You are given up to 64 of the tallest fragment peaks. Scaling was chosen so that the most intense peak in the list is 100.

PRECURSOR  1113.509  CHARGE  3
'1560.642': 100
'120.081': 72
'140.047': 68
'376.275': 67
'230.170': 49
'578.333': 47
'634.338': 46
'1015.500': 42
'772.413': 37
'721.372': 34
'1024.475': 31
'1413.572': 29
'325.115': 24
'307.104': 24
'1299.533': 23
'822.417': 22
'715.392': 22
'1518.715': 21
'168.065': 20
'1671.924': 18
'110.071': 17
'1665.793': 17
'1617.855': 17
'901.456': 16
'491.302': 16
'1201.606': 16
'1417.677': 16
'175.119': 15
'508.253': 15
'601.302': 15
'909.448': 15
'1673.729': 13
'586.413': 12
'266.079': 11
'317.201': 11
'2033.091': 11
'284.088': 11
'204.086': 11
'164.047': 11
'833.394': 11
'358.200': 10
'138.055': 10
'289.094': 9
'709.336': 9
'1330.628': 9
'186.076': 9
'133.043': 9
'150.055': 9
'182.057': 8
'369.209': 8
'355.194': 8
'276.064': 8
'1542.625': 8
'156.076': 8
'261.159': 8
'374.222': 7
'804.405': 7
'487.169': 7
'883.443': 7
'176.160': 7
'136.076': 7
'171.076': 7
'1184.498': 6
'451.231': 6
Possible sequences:
1. (+229.16)-SGPYSTSDC(+57.02)DNFLFTSESVNEGHSDK(+229.16), probability 99%
Molecular formula: C136[13C]8H214N34[15N]2O53S | Monoisotopic mass: 3337.5087 Da | Protein: S-adenosylmethionine synthase (NEMVEDRAFT_v1g181936, A7RTZ9) | Order taken from the database: P3-Y4, S18-V19
Peak annotations:
'1560.642': 100 b12
'120.081': 72 Imm-F
'140.047': 68 unknown
'376.275': 67 y1
'230.170': 49 cleaved tag
'578.333': 47 y3
'634.338': 46 b4
'1015.500': 42 y7
'772.413': 37 y5
'721.372': 34 b5
'1024.475': 31 b8
'1413.572': 29 b11
'325.115': 24 unknown
'307.104': 24 unknown
'1299.533': 23 b10
'822.417': 22 b6
'715.392': 22 y4
'1518.715': 21 y12
'168.065': 20 unknown
'1671.924': 18 unknown
'110.071': 17 Imm-H
'1665.793': 17 y13
'1617.855': 17 unknown
'901.456': 16 y6
'491.302': 16 y2
'1201.606': 16 y9
'1417.677': 16 y11
'175.119': 15 unknown
'508.253': 15 y7++
'601.302': 15 y9++
'909.448': 15 b7
'1673.729': 13 b13
'586.413': 12 unknown
'266.079': 11 unknown
'317.201': 11 b1
'2033.091': 11 unknown
'284.088': 11 unknown
'204.086': 11 unknown
'164.047': 11 unknown
'833.394': 11 y13++
'358.200': 10 y4++
'138.055': 10 unknown
'289.094': 9 unknown
'709.336': 9 y11++
'1330.628': 9 y10
'186.076': 9 unknown
'133.043': 9 Imm-C(cam)
'150.055': 9 unknown
'182.057': 8 unknown
'369.209': 8 unknown
'355.194': 8 unknown
'276.064': 8 internal DC(+57.02)
'1542.625': 8 b12-H2O
'156.076': 8 unknown
'261.159': 8 internal FL
'374.222': 7 b2
'804.405': 7 b6-H2O
'487.169': 7 unknown
'883.443': 7 y6-H2O
'176.160': 7 unknown
'136.076': 7 Imm-Y
'171.076': 7 unknown
'1184.498': 6 b9
'451.231': 6 y6++

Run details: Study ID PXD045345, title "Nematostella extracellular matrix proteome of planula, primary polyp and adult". Biological source: Nematostella vectensis. The sample: material: decellularized mesoglea (extracellular matrix). Proteins were cut into peptides with trypsin. Source instrument: Q Exactive.